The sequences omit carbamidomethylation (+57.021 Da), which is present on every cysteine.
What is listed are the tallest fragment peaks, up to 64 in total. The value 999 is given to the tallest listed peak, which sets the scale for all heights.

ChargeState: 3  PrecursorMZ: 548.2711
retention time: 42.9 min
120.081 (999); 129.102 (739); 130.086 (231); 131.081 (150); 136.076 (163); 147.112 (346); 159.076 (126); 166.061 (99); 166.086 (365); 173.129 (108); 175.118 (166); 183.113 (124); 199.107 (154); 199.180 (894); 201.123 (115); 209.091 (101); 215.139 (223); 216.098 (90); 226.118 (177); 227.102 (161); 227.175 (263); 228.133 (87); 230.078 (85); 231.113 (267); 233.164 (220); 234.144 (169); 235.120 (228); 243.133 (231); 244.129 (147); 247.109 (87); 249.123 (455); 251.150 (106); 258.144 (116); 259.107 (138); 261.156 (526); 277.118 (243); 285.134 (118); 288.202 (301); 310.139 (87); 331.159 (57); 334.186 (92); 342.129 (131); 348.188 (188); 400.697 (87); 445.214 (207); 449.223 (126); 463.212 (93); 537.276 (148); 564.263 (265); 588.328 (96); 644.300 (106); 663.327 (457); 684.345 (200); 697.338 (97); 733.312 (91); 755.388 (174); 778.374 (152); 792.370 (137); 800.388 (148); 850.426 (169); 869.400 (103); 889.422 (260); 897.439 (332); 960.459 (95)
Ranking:
* ILEFENPHVTSN[Deamidated]NK (98%)
Modifications: deamidation on N12
Formula: C72H111N19O25
Calculated monoisotopic mass: 1641.7999 Da
Matched intensity: 45%
Bond coverage: 9 of 13
Protein match: Intraflagellar transport protein 22 homolog (Ift22, Q9DAI2)
Protein positions: 40-53
Species: Mus musculus
Observed mass: 1641.791 Da
Order not shown by the fragments: F4-N6, S11-N12
Ion assignments:
120.081 → imm F
129.102 → y1-H2O
130.086 → y1-NH3
131.081 → y2++
147.112 → y1
199.180 → a2
227.175 → b2
244.129 → y2-NH3
261.156 → y2
334.186 → int. PHV
400.697 → y7++
449.223 → y8++
463.212 → y4
564.263 → y5
644.300 → y11++
663.327 → y6
800.388 → y7
897.439 → y8

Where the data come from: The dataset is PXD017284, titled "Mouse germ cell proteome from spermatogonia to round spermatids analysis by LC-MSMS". The sample was prepared from Mus musculus. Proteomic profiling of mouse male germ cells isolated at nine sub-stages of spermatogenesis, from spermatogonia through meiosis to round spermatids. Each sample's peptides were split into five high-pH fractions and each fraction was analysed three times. The sample: material: male germ cells; time: round spermatids; fraction: fraction 1. Digested with trypsin. Acquired on Q Exactive HF with HCD.